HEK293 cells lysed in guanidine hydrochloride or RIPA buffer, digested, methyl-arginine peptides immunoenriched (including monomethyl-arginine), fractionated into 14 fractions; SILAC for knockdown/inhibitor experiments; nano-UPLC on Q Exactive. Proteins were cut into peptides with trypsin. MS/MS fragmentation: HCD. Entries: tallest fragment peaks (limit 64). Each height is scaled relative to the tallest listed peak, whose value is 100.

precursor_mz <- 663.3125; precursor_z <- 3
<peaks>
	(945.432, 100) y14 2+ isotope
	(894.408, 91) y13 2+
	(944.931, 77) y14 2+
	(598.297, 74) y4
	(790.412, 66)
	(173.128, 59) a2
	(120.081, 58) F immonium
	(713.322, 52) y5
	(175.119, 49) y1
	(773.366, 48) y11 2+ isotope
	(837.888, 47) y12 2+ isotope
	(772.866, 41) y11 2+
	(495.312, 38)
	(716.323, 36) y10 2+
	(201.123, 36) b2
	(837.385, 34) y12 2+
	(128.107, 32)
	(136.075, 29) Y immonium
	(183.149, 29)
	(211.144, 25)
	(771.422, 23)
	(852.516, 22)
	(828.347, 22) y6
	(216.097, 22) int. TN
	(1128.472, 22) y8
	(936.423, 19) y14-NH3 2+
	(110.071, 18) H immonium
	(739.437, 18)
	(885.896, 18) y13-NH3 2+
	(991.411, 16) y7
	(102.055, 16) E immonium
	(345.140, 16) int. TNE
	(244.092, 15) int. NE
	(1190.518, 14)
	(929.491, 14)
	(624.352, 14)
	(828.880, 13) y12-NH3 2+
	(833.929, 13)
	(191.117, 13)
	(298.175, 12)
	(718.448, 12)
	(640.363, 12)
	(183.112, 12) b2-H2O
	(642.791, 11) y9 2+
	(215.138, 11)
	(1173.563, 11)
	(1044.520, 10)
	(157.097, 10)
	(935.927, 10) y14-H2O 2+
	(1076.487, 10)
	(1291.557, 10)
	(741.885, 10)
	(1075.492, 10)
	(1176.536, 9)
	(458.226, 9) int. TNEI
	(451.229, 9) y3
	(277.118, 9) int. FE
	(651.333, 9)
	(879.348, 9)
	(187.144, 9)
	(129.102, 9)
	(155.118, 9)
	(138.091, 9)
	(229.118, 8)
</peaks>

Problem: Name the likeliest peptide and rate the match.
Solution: VTNEIFRHYDDFFER
Posterior probability: 99%